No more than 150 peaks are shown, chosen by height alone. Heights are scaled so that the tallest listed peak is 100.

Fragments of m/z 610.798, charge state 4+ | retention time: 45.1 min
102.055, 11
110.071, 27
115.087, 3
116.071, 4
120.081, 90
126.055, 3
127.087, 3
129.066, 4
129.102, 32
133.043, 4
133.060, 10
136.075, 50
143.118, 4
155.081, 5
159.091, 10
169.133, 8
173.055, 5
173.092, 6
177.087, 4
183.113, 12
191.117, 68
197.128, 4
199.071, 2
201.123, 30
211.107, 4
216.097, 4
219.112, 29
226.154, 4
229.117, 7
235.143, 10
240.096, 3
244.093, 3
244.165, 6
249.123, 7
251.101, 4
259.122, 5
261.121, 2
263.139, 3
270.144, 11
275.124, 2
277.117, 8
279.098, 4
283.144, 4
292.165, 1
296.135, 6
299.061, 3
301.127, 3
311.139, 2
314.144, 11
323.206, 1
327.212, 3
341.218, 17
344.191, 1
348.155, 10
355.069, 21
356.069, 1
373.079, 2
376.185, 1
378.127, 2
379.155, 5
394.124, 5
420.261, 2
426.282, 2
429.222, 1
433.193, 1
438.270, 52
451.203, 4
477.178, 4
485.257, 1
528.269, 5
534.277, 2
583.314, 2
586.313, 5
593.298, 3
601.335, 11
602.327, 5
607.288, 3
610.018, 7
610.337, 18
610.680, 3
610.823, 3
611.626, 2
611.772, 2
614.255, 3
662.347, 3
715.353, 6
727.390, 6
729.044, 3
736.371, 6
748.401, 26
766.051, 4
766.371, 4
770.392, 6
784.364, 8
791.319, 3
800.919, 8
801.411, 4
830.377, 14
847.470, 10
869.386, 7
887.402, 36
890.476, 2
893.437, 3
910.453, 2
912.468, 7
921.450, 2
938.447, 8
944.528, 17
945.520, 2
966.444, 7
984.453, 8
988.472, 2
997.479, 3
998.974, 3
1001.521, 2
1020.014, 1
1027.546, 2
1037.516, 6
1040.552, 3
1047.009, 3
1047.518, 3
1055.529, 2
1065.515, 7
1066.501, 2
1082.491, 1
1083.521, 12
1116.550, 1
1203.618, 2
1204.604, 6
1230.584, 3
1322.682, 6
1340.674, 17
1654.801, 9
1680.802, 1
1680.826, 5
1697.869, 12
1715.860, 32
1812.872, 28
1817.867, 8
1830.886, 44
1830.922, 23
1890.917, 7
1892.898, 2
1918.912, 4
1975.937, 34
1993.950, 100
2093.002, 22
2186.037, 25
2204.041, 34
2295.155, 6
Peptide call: AFEVYDDFLHYKKGIYHHTG (very strong)
Formula: C116H158N28O31
Monoisotopic mass: 2439.1648 Da
Matched intensity: 53%
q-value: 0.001
Neutral mass: 2439.163 Da
Peak identities: 177.087 [y2]; 314.144 [y3]; 451.203 [y4]; 784.364 [y7]; 912.468 [y8]; 1040.552 [y9]; 1203.618 [y10]; 1340.674 [y11]; 727.390 [y12++]; 485.257 [y12+++]; 800.919 [y13++]; 1715.860 [y14]; 1830.886 [y15]; 1993.950 [y16]; 997.479 [y16++]; 2093.002 [y17]; 1047.009 [y17++]; 219.112 [b2]; 348.155 [b3]; 296.135 [y3-H2O]; 433.193 [y4-H2O]; 1322.682 [y11-H2O]; 1812.872 [y15-H2O]; 1975.937 [y16-H2O]; 988.472 [y16-H2O++]; 2204.041 [y18-H2O]; 191.117 [a2]; 201.123 [int(EV-CO)]; 211.107 [int(EV-H2O)]; 229.117 [int(EV)]; 235.143 [int(VY-CO)]; 249.123 [int(FE-CO)]; 251.101 [int(YD-CO)]; 263.139 [int(VY)]; 275.124 [int(HH)]; 277.117 [int(FE)]; 279.098 [int(YD)]; 292.165 [int(YK)]; 301.127 [int(HY)]; 376.185 [int(FEV)]; 378.127 [int(DDF)]; 394.124 [int(YDD)]; 420.261 [int(YKK)]; 429.222 [int(HYK)]; 102.055 [immonium E]; 110.071 [immonium H]; 120.081 [immonium F]; 136.075 [immonium Y]; 1047.518 [y17++ isotope]

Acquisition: Taxonomy: Homo sapiens. The sample: material: jejunum biopsy tissue; extract: peptides, guanidine HCl homogenate, acetonitrile precipitation, HLB solid phase extraction, reduced and alkylated. Take into account that no protease digestion was applied to these peptides. Note that the instrument was Q Exactive.